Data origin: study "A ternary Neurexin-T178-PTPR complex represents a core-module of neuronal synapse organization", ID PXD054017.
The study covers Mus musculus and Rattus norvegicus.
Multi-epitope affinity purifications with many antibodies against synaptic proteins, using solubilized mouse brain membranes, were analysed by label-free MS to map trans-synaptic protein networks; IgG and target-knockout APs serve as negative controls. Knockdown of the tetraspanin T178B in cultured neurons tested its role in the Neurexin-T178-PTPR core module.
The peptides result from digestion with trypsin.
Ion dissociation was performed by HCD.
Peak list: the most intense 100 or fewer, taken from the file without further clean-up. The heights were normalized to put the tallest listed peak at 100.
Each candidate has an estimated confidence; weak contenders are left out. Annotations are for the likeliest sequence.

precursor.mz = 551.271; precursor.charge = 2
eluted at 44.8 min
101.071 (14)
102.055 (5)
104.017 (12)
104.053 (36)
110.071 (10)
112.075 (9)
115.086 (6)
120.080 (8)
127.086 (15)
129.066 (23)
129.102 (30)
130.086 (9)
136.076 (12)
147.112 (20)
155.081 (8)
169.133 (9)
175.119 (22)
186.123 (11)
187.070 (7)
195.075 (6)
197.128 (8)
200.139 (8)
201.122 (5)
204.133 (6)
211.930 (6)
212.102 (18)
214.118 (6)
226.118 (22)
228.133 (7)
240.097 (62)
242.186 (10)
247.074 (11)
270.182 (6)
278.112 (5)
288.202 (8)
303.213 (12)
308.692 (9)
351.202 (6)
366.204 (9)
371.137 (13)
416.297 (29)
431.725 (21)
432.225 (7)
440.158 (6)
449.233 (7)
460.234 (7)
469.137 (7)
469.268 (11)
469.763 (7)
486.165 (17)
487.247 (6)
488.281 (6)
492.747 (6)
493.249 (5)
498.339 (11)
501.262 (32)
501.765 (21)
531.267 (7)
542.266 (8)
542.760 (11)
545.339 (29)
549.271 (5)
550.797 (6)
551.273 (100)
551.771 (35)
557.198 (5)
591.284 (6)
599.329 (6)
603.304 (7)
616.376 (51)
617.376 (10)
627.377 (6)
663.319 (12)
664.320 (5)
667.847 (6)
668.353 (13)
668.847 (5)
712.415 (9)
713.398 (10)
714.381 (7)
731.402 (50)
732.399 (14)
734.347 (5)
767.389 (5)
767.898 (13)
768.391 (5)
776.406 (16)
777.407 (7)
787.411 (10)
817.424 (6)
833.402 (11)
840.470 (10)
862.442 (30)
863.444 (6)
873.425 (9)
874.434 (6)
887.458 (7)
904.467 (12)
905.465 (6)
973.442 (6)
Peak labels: 147.11 = y1 +K; 303.21 = y2 +R; 416.30 = y3 +L; 545.34 = y4 +E; 616.38 = y5 +A; 308.69 = y5^2; 731.40 = y6 +D; 366.20 = y6^2; 862.44 = y7 +M; 431.73 = y7^2; 240.10 = b2 +[Gln->pyro-Glu]-QQ; 371.14 = b3 +M; 486.17 = b4 +D; 557.20 = b5 +A; 129.10 = y1-H2O; 130.09 = y1-NH3; 713.40 = y6-H2O; 714.38 = y6-NH3; 469.14 = b4-NH3; 212.10 = a2; 542.27 = prec-H2O^2; 542.76 = prec-NH3^2; 551.27 = prec^2; 187.07 = DA internal; 247.07 = MD internal; 101.07 = immonium Q; 102.06 = immonium E; 104.05 = immonium M; 432.23 = y7^2 iso1; 551.77 = prec^2 iso1; 617.38 = y5 iso1; 732.40 = y6 iso1; 863.44 = y7 iso1
Assignment: [Gln->pyro-Glu]-QQMDAELRK, probability 99%
PTMs: cyclisation to pyroglutamate on the N-terminus
Chemical formula: C45H76N14O16S
Share of listed intensity explained: 53%
Cleavages seen: 7 of 8
Observed mass: 1100.527 Da
Order taken from the database: Q1-Q2